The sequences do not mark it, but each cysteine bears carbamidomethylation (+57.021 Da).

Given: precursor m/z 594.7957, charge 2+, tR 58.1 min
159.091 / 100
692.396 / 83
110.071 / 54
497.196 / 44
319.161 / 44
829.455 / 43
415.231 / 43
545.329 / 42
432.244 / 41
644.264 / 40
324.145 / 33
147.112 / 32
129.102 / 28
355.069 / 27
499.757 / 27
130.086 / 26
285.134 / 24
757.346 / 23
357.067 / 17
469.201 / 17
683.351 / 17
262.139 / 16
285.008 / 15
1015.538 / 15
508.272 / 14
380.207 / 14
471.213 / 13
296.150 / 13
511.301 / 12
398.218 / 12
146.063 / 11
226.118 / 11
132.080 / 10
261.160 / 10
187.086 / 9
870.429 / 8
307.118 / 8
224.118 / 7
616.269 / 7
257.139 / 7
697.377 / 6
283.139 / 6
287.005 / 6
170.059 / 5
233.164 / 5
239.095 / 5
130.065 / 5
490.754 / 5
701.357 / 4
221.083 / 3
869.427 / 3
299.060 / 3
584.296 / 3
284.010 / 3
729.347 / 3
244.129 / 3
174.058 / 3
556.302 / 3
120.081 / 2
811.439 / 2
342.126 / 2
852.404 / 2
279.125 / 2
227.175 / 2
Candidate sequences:
* [Acetyl]-MWHFLLGDK, 99%
Modified residues: acetylation on the N-terminus
Calculated mass: 1187.5798 Da
Intensity explained: 82%
Bonds covered: 8 of 8
Protein's organism: Homo sapiens
Marked peaks:
m/z 110.071: imm. H
m/z 120.081: imm. F
m/z 129.102: y1-18
m/z 130.086: y1-17
m/z 146.063: a1
m/z 147.112: y1
m/z 159.091: imm. W
m/z 174.058: b1
m/z 227.175: int. LL
m/z 233.164: int. FL-28
m/z 244.129: y2-18
m/z 257.139: int. HF-28
m/z 261.160: int. FL
m/z 262.139: y2
m/z 285.134: int. HF
m/z 296.150: int. WH-28
m/z 319.161: y3
m/z 324.145: int. WH
m/z 342.126: b2-18
m/z 398.218: int. HFL
m/z 415.231: y7^2
m/z 432.244: y4
m/z 469.201: a3
m/z 471.213: int. WHF
m/z 497.196: b3
m/z 499.757: y8-17^2
m/z 508.272: y8^2
m/z 511.301: int. HFLL
m/z 545.329: y5
m/z 584.296: int. WHFL
m/z 616.269: a4
m/z 644.264: b4
m/z 692.396: y6
m/z 757.346: b5
m/z 811.439: y7-18
m/z 829.455: y7
m/z 870.429: b6
m/z 1015.538: y8

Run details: organism=Homo sapiens. Method used for fragmentation: HCD.